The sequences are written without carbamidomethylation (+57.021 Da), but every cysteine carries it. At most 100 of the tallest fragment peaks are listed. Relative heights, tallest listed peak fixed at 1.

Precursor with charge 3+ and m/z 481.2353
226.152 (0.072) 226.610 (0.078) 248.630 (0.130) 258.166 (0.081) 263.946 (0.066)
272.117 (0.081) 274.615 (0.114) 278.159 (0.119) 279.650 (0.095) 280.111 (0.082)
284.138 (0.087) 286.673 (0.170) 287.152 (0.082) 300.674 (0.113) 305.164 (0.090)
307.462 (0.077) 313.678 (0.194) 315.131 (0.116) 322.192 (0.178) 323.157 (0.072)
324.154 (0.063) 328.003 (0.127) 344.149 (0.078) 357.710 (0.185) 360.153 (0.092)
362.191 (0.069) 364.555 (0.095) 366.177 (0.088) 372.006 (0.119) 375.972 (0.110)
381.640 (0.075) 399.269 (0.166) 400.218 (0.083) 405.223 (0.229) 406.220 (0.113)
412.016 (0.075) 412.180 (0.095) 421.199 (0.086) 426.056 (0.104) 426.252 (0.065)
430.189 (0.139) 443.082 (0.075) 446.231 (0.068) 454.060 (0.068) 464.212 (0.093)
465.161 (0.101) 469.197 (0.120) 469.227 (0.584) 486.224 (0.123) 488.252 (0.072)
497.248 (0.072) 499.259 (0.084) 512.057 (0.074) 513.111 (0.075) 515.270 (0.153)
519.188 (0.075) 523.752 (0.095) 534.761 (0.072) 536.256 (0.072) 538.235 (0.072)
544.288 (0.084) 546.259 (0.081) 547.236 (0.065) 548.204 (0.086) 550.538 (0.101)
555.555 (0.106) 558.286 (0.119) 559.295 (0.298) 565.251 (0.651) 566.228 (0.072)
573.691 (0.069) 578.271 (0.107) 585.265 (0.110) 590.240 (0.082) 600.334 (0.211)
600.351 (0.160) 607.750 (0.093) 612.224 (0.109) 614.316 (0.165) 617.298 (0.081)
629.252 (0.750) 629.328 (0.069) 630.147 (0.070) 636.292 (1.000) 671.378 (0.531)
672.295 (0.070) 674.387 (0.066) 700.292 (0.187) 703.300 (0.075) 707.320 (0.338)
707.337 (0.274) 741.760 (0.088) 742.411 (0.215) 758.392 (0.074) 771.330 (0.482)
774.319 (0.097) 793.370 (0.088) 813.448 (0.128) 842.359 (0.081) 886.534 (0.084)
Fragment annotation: 300.674 is b5++; 315.131 is y4++; 344.149 is int DDL; 405.223 is y3-CH4SO+; 469.227 is y3+; 600.334 is b5+; 612.224 is y4-NH3+; 629.252 is y4+; 636.292 is y5-CH4SO+; 671.378 is b6+; 700.292 is y5+; 742.411 is b7+; 771.330 is y6+; 813.448 is b8+; 842.359 is y7+
Peptide call: KKDDLAAACFM[+15.9949]R (prob. 90%)
Modified residues: oxidation on M11 | Monoisotopic mass: 1440.6854 Da | Cleavages seen: 5 of 11 | Neutral mass: 1440.684 Da | Residues the ladder does not order: K1-L5, F10-R12

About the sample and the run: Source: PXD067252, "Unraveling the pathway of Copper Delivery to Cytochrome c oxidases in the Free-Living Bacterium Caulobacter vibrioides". Source species: Caulobacter vibrioides NA1000. Experimental condition: strain: NA1000; material: whole cells. Digest: trypsin. Data were collected on timsTOF Pro.